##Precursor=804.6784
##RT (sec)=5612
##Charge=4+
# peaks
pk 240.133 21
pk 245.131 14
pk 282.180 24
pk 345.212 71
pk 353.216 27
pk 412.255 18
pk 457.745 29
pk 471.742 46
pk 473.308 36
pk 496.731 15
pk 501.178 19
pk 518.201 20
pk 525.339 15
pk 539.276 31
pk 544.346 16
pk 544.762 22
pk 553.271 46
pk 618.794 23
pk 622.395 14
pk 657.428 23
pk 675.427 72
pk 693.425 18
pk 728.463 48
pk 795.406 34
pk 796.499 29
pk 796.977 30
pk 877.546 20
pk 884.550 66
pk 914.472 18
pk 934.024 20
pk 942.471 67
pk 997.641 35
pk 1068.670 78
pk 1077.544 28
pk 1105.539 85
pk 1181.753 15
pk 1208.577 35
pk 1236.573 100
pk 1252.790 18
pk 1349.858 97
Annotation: 240.133 internal APA | 245.131 internal MI | 282.180 internal PAI | 345.212 y3+ | 353.216 internal APAI | 471.742 b8++ | 473.308 y4+ | 544.346 y5+ | 544.762 b9-NH3++ | 553.271 b9++ | 618.794 b10++ | 657.428 y6+ | 675.427 y14++ | 728.463 y7+ | 795.406 b7+ | 884.550 y9+ | 934.024 y20++ | 942.471 b8+ | 997.641 y10+ | 1068.670 y11+ | 1077.544 a9+ | 1105.539 b9+ | 1181.753 y12+ | 1208.577 a10+ | 1236.573 b10+ | 1252.790 y13+ | 1349.858 y14+
Top hit: IADRPQNFYMIGSMGNAPAIALGVALAKPTK, 99%
Chemical formula: C144H235N39O40S2
Calculated mass: 3214.6995 Da
Intensity explained: 81%
Protein: Sulfopyruvate decarboxylase, beta subunit (comE, A0A0K2G7V5)
Location: 41-71
Protein's organism: Nitrospira moscoviensis
Residues the ladder does not order: I1-N7, G12-A17, G23-V24, P29-K31

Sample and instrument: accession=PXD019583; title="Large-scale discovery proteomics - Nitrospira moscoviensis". The sample is from Nitrospira moscoviensis. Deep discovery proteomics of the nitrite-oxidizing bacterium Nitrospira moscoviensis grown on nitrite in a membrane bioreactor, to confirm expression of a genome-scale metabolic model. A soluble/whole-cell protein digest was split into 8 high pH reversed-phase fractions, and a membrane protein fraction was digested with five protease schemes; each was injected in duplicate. Sample conditions: run type: fraction series; strain: M-1; genome: NZ_CP011801.1; material: cells; medium: NOB mineral salts medium with nitrite; setting: membrane bioreactor, steady state; extract: soluble protein fraction, high pH reversed-phase fractionated; fraction: high pH fraction 8. Protein cleavage by trypsin. Data acquired on Q Exactive.